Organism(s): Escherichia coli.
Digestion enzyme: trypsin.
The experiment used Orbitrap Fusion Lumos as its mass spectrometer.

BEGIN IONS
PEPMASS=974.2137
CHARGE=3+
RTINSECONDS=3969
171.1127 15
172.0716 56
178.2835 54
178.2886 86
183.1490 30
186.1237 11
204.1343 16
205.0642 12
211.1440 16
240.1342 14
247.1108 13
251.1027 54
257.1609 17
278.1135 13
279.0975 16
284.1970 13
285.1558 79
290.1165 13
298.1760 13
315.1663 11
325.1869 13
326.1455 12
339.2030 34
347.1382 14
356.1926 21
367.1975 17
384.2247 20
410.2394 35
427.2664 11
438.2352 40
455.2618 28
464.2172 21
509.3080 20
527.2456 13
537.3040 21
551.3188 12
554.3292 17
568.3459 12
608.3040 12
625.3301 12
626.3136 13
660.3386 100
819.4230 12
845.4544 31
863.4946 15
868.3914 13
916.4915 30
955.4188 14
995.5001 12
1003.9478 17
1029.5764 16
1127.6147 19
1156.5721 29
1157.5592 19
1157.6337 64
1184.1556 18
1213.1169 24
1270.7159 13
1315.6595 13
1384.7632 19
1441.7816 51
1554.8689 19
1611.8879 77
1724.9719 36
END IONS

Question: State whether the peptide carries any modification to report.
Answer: No reportable modification.

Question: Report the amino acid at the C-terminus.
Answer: K (lysine).

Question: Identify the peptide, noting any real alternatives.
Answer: GNLVAVISNGTAVLGLGNIGALAGKPVMEGK
Match confidence: 98%
Alternatives: none in contention

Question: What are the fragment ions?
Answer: 204.1343 y2, 464.2172 y4, 660.3386 y6, 845.4544 y8, 916.4915 y9, 1029.5764 y10, 1157.6337 y12, 1270.7159 y13, 1384.7632 y14, 1441.7816 y15, 1554.8689 y16, 1611.8879 y17, 1724.9719 y18, 1127.6147 y24^2+, 1184.1556 y25^2+, 172.0716 b2, 285.1558 b3, 384.2247 b4, 455.2618 b5, 554.3292 b6, 186.1237 y2-H2O, 315.1663 y3-H2O, 367.1975 b4-NH3, 438.2352 b5-NH3, 537.3040 b6-NH3, 257.1609 a3, 427.2664 a5, 171.1127 internal-VA, 284.1970 internal-LVA, 356.1926 internal-NIGA

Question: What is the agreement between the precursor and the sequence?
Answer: The theoretical value, m/z 974.2145, yields a relative error of -0.8 ppm.

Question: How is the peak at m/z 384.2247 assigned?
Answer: At m/z 384.2247 the ion is b4, which denotes the first 4 residues (GNLV), charge 1+.

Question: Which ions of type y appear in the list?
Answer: y2, y4, y6, y8, y9, y10, y12, y13, y14, y15, y16, y17, y18, y24 and y25.

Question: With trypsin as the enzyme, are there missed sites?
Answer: None present.